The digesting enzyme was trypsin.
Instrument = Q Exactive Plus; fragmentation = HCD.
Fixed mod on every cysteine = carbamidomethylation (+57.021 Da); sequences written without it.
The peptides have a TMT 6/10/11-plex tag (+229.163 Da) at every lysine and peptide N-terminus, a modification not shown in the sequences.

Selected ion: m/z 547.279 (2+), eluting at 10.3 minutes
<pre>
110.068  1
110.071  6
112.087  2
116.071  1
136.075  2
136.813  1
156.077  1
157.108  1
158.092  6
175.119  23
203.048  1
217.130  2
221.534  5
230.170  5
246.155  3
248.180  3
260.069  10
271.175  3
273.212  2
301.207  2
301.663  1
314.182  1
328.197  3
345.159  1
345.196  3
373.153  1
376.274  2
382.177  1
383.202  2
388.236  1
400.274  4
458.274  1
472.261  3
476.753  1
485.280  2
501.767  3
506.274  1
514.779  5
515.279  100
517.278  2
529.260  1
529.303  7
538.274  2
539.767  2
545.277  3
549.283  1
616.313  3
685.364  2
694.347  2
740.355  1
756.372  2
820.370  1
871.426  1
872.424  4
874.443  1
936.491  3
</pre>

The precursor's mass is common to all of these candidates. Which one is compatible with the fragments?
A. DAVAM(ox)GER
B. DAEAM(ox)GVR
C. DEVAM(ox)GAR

B
Matched b and y ions: 2 for A, 6 for B and 3 for C.

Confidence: 0.99
Peak labels: 112.087 [imm. R-NH3], 157.108 [y1-H2O+], 158.092 [y1-NH3+], 175.119 [y1+], 230.170 [tag ion], 314.182 [y3-NH3+], 345.196 [b1+], 388.236 [a2+], 485.280 [y5-CH4SO+], 515.279 [precursor-CH4SO++], 517.278 [a3+], 538.274 [precursor-H2O++], 545.277 [b3+], 549.283 [y5+], 616.313 [b4+], 685.364 [y7-CH4SO+], 756.372 [b6-CH4SO+], 820.370 [b6+]